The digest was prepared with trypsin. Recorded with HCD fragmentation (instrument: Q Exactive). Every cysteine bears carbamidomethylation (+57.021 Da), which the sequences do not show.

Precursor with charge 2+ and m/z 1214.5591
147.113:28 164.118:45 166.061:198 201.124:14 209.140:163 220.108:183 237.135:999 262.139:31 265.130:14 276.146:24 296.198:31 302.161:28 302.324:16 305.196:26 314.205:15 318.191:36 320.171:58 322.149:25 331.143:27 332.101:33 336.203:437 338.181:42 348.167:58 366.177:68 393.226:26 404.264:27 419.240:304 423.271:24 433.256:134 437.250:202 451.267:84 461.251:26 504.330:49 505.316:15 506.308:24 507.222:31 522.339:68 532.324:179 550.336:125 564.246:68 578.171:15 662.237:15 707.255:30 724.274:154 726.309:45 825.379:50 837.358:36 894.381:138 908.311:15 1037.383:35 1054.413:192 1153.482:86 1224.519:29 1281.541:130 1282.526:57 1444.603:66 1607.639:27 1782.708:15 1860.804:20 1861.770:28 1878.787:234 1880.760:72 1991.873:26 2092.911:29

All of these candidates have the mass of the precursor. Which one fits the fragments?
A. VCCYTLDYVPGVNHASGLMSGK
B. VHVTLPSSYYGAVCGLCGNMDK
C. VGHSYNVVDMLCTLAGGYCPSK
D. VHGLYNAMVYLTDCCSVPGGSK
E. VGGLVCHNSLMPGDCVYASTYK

B. The b and y ion matches total 1 for A, 19 for B, 1 for C, 3 for D and 1 for E.

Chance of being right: 0.99
Marked peaks:
mz,ion
147.113,y1
262.139,y2
507.222,y4
564.246,y5
724.274,y6
837.358,y7
894.381,y8
1054.413,y9
1153.482,y10
1224.519,y11
1281.541,y12
1444.603,y13
1878.787,y17
1991.873,y18
2092.911,y19
237.135,b2
336.203,b3
437.250,b4
550.336,b5
707.255,y6-NH3
1037.383,y9-NH3
1861.770,y17-NH3
318.191,b3-H2O
419.240,b4-H2O
532.324,b5-H2O
209.140,a2
522.339,a5
201.124,VT internal
296.198,VTL-H2O internal
314.205,VTL internal
320.171,HVT-H2O internal
331.143,AVC internal
332.101,CGN internal
338.181,HVT internal
451.267,HVTL internal